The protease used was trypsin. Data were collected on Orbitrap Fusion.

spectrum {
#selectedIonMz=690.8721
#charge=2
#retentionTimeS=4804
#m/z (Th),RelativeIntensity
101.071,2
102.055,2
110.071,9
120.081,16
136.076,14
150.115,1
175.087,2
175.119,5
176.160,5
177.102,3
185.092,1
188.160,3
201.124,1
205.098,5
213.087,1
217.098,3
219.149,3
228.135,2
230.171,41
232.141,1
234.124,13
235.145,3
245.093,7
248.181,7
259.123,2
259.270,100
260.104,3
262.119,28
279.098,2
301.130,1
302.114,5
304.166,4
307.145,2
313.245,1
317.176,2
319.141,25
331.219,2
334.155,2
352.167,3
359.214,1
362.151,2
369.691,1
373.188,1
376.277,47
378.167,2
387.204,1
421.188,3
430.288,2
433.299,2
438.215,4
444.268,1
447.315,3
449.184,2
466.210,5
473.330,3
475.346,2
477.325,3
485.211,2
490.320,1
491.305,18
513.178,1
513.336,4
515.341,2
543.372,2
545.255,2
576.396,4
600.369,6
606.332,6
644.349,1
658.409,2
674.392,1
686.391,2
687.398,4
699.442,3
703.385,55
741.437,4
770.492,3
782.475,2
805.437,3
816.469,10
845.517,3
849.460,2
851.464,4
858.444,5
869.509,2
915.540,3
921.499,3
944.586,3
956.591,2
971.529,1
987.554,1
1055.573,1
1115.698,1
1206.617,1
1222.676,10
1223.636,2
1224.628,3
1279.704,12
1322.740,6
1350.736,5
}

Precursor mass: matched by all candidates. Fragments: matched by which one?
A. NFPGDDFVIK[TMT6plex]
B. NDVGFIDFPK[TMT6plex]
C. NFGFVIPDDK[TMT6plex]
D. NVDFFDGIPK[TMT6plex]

The answer is C. A count of matched b and y ions gives 2 for A, 2 for B, 9 for C and 2 for D.

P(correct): 99%
Matched peaks: 376.277 = y1, 491.305 = y2, 606.332 = y3, 703.385 = y4, 816.469 = y5, 915.540 = y6, 262.119 = b2, 319.141 = b3, 466.210 = b4, 245.093 = b2-NH3, 301.130 = b3-H2O, 302.114 = b3-NH3, 449.184 = b4-NH3, 234.124 = a2, 438.215 = a4, 304.166 = GFV internal, 352.167 = FGF internal, 120.081 = imm F, 230.171 = tag ion